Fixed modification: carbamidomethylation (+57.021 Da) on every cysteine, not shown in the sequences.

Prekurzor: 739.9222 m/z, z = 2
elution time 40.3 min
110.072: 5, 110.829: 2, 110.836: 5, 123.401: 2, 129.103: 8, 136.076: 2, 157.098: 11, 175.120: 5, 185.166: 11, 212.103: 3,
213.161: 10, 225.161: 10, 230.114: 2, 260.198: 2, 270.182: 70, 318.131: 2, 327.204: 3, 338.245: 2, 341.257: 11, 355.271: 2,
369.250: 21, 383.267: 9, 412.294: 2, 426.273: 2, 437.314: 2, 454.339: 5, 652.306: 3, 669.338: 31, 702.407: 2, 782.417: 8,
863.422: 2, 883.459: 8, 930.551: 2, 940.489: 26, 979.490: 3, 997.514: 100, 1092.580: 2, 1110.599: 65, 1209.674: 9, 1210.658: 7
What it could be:
1. GVLVLGGTIPAYYR [0.99]
Calculated mass: 1477.8293 Da | Mass error: +0.4 ppm | Matched intensity: 88% | Bond coverage: 9 of 13 | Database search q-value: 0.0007 | Observed mass: 1477.830 Da
Annotated peaks: 129.103 is a2, 136.076 is imm Y, 157.098 is b2, 175.120 is y1, 185.166 is internal VL-CO, 213.161 is internal VL, 270.182 is b3, 327.204 is internal VLGG, 341.257 is a4, 369.250 is b4, 383.267 is internal LVLG, 652.306 is y5-NH3, 669.338 is y5, 702.407 is y13-H2O^2, 782.417 is y6, 883.459 is y7, 940.489 is y8, 979.490 is y9-H2O, 997.514 is y9, 1092.580 is y10-H2O, 1110.599 is y10, 1209.674 is y11

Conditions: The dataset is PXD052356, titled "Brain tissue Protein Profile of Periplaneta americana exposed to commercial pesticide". Species: Periplaneta americana. The sample: material: brain tissue; treatment: commercial pesticide (Laxman Rekha). The protease used was trypsin. Instrument: Q Exactive (fragmentation by HCD).